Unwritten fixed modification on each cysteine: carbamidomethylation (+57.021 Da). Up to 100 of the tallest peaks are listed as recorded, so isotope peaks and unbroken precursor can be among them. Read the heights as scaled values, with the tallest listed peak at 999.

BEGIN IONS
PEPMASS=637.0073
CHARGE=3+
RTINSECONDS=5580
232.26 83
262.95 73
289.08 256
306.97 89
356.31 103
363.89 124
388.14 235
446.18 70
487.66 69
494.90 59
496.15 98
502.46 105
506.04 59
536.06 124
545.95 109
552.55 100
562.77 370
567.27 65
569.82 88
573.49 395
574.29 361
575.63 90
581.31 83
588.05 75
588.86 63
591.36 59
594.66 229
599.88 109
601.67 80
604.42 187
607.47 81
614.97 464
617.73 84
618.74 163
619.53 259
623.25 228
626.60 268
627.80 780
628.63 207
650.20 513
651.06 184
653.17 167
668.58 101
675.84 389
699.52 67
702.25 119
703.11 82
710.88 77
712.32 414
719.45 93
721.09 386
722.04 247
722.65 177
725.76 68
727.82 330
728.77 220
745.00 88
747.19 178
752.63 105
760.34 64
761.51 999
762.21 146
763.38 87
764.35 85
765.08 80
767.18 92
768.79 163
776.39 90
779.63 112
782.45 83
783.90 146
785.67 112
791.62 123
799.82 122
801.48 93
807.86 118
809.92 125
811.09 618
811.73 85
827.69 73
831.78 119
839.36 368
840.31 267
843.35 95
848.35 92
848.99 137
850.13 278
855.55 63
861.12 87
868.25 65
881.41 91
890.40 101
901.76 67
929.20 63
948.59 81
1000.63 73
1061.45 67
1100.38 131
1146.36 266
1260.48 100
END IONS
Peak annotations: 289.08 y3+, 388.14 y4+, 650.20 y6+, 948.59 y9+, 1061.45 y10+, 567.27 y11++, 745.00 y15++, 591.36 b5+, 848.35 b8+, 1146.36 b11+, 573.49 b11++, 712.32 b13++, 761.51 b14++, 811.09 b15++, 839.36 b16++, 651.06 y6+ iso1
Candidate: CLFGLGEALNAIYVVGGR
Confidence: probable, 90%
Modified residues: only the fixed ones
Theoretical neutral mass: 1907.9928 Da
Explained intensity: 28%
Bond coverage: 11 of 17
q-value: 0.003
Measured neutral mass: 1908.000 Da
Order taken from the database: C1-F3, G4-L5, G6-E7, N10-A11, G17-R18

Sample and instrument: Proteins were proteolysed with trypsin. Which fragmentation method? CID. MS2 resolution: low (0.5 m/z tolerance).